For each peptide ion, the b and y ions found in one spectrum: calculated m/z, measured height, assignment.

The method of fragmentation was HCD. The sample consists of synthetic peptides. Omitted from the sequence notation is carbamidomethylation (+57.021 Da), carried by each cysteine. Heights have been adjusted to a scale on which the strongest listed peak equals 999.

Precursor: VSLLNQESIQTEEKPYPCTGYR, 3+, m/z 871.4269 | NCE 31
175.119; 40 "y1",
187.108; 41 "b2",
300.192; 50 "b3",
571.277; 17 "y9^2",
750.843; 48 "y12^2",
753.335; 145 "y6",
814.872; 50 "y13^2",
871.452; 999 "b8",
914.930; 164 "y15^2",
979.452; 161 "y16^2",
1013.451; 364 "y8",
1043.481; 74 "y17^2",
1100.502; 260 "y18^2",
1141.546; 68 "y9",
1157.044; 85 "y19^2",
1213.586; 15 "y20^2",
1270.589; 23 "y10",
1399.631; 38 "y11",
1500.679; 47 "y12",
1628.737; 23 "y13"

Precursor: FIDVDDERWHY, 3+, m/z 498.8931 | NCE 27
182.081; 42 "y1",
261.160; 63 "b2",
319.140; 37 "y2",
376.187; 21 "b3",
395.685; 89 "y5^2",
453.199; 38 "y6^2",
505.219; 13 "y3",
510.712; 50 "y7^2",
560.246; 134 "y8^2",
617.760; 999 "y9^2",
661.320; 14 "y4",
674.302; 234 "y10^2",
705.309; 3 "b6",
790.363; 27 "y5",
905.390; 19 "y6",
1020.417; 83 "y7",
1119.485; 11 "y8",
1234.512; 6 "y9"

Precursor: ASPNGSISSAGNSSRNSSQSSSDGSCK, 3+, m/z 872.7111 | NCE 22
159.076; 239 "b2",
370.172; 53 "b4",
427.194; 99 "b5",
451.197; 88 "y4",
514.226; 124 "b6",
627.310; 165 "b7",
714.342; 83 "b8",
740.288; 53 "y7",
743.813; 47 "y14^2",
744.345; 40 "b16^2",
787.329; 47 "y15^2",
844.350; 73 "y16^2",
872.861; 672 "y17^2",
895.407; 45 "b19^2",
908.380; 149 "y18^2",
951.896; 280 "y19^2",
995.412; 999 "y20^2",
1051.954; 349 "y21^2",
1095.470; 249 "y22^2",
1123.981; 307 "y23^2",
1181.002; 207 "y24^2",
1229.528; 396 "y25^2"

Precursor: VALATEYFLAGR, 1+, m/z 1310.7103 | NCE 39
171.113; 734 "b2",
175.119; 977 "y1",
232.140; 328 "y2",
284.197; 999 "b3",
303.178; 402 "y3",
355.234; 343 "b4",
416.262; 344 "y4",
456.282; 154 "b5",
563.330; 302 "y5",
585.324; 370 "b6",
726.393; 811 "y6",
748.388; 152 "b7",
855.436; 133 "y7",
895.456; 100 "b8",
956.484; 87 "y8",
1027.521; 65 "y9",
1140.605; 38 "y10"

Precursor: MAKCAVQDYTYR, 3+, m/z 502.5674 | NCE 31
175.119; 230 "y1",
203.085; 95 "b2",
281.627; 34 "b5^2",
301.650; 21 "y4^2",
338.182; 190 "y2",
423.193; 20 "y6^2",
439.230; 521 "y3",
491.210; 70 "b4",
562.248; 393 "b5",
602.293; 732 "y4",
652.309; 177 "y10^2",
661.316; 225 "b6",
687.827; 112 "y11^2",
717.320; 999 "y5",
845.379; 804 "y6",
904.402; 28 "b8",
944.447; 67 "y7",
1015.484; 127 "y8",
1175.515; 176 "y9"

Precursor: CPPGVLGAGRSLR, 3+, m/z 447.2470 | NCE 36
175.119; 310 "y1",
288.203; 124 "y2",
358.712; 63 "y7^2",
375.235; 38 "y3",
415.254; 95 "y8^2",
464.788; 49 "y9^2",
493.299; 308 "y10^2",
541.825; 999 "y11^2",
590.352; 28 "y12^2",
716.416; 36 "y7",
985.590; 23 "y10"

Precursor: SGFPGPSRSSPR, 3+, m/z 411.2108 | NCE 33
145.061; 25 "b2",
175.119; 41 "y1",
272.172; 18 "y2",
292.129; 13 "b3",
301.672; 2 "y5^2",
345.188; 3 "y6^2",
359.204; 9 "y3",
393.714; 84 "y7^2",
422.225; 263 "y8^2",
446.236; 26 "y4",
470.752; 999 "y9^2",
544.286; 56 "y10^2",
572.797; 54 "y11^2",
786.422; 3 "y7",
843.443; 3 "y8"

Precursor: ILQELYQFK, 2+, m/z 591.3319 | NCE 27
147.113; 70 "y1",
227.175; 579 "b2",
294.181; 214 "y2",
349.697; 44 "y5^2",
355.234; 186 "b3",
422.240; 199 "y3",
478.248; 297 "y7^2",
484.277; 135 "b4",
534.790; 197 "y8^2",
585.303; 448 "y4",
597.361; 40 "b5",
698.387; 319 "y5",
760.424; 15 "b6",
827.430; 653 "y6",
888.483; 10 "b7",
955.488; 999 "y7",
1035.551; 6 "b8",
1068.572; 224 "y8"

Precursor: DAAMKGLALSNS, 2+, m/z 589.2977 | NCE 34
106.050; 583 "y1",
187.071; 986 "b2",
220.093; 594 "y2",
258.108; 999 "b3",
307.125; 312 "y3",
379.697; 42 "b8^2",
389.149; 171 "b4",
420.209; 106 "y4",
479.755; 111 "b10^2",
496.266; 51 "y10^2",
517.244; 57 "b5",
574.265; 158 "b6",
687.349; 290 "b7",
758.387; 652 "b8",
871.471; 300 "b9",
920.487; 78 "y9",
958.503; 123 "b10",
991.524; 67 "y10",
1072.546; 48 "b11"

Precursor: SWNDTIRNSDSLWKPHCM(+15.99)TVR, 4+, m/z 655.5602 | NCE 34
175.119; 228 "y1",
274.119; 646 "b2",
274.187; 23 "y2",
375.235; 37 "y3",
388.162; 23 "b3",
410.184; 131 "y6^2",
458.710; 539 "y7^2",
522.270; 36 "y4",
522.758; 139 "y8^2",
615.797; 84 "y9^2",
634.974; 58 "y15^3",
672.668; 55 "y16^3",
682.301; 120 "y5",
706.351; 82 "y17^3",
715.855; 112 "y11^2",
744.693; 127 "y18^3",
773.369; 52 "y12^2",
782.707; 507 "y19^3",
819.360; 77 "y6",
852.410; 930 "b14^2",
916.413; 999 "y7",
987.464; 36 "b8",
1044.508; 79 "y8",
1116.536; 309 "y18^2",
1230.587; 31 "y9",
1430.703; 112 "y11"

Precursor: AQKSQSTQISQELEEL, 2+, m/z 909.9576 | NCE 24
132.102; 200 "y1",
200.103; 263 "b2",
261.145; 153 "y2",
328.198; 100 "b3",
390.187; 251 "y3",
415.230; 100 "b4",
486.759; 39 "b9^2",
503.271; 222 "y4",
543.289; 345 "b5",
594.304; 52 "b11^2",
630.321; 232 "b6",
632.314; 183 "y5",
658.826; 472 "b12^2",
715.368; 257 "b13^2",
731.368; 239 "b7",
760.372; 131 "y6",
779.889; 618 "b14^2",
810.410; 76 "y14^2",
844.410; 776 "b15^2",
847.404; 419 "y7",
859.427; 315 "b8",
960.488; 115 "y8",
972.511; 999 "b9",
1059.543; 181 "b10",
1088.547; 103 "y9",
1187.601; 268 "b11",
1189.595; 60 "y10",
1276.627; 56 "y11",
1316.644; 302 "b12",
1429.728; 381 "b13",
1491.717; 51 "y13",
1558.771; 184 "b14",
1619.812; 73 "y14"

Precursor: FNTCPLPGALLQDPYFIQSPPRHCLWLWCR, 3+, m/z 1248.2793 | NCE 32
175.119; 45 "y1",
262.119; 255 "b2",
363.166; 194 "b3",
523.197; 74 "b4",
620.250; 40 "b5",
634.313; 12 "y4",
733.334; 63 "b6",
790.890; 42 "y11^2",
820.392; 14 "y5",
834.406; 29 "y12^2",
898.435; 24 "y13^2",
954.977; 31 "y14^2",
1028.511; 16 "y15^2",
1071.529; 13 "b10",
1158.569; 999 "y17^2",
1216.083; 73 "y18^2",
1280.112; 26 "y19^2",
1336.654; 55 "y20^2",
1393.196; 34 "y21^2",
1505.752; 341 "y24^2",
1610.820; 92 "y26^2"

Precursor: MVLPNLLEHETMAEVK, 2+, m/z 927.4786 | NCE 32
147.113; 228 "y1",
231.116; 941 "b2",
246.181; 467 "y2",
755.882; 999 "y13^2",
807.392; 181 "y7",
812.424; 471 "y14^2",
944.451; 523 "y8",
1073.493; 408 "y9",
1186.577; 416 "y10",
1510.757; 722 "y13",
1623.841; 250 "y14"